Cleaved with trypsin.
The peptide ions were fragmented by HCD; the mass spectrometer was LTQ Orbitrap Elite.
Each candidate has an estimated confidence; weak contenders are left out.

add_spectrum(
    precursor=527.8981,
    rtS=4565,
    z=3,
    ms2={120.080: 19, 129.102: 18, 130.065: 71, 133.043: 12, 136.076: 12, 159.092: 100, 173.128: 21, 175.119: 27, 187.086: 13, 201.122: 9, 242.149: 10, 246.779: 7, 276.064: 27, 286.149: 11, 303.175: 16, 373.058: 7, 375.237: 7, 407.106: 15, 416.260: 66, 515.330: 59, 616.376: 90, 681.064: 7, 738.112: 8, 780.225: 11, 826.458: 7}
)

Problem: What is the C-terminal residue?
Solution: R (arginine).

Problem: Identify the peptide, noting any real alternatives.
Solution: {"C[+57.0215]DMSDGGGWTVIQR": "very strong, 99%"}

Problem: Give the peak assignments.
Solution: 133.043 (a1) | 159.092 (Imm-W) | 173.128 (internal TV-CO) | 175.119 (y1) | 201.122 (internal TV) | 242.149 (internal IQ) | 276.064 (b2) | 286.149 (y2-NH3) | 303.175 (y2) | 407.106 (b3) | 416.260 (y3) | 515.330 (y4) | 616.376 (y5) | 780.225 (b8)

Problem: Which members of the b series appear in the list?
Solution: b2, b3 and b8.

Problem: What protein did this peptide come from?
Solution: Fibrinogen-like protein 1 (FGL1, Q08830), residues 112 to 125.

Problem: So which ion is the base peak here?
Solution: mz=159.092; ion=Imm-W; description=the immonium ion of tryptophan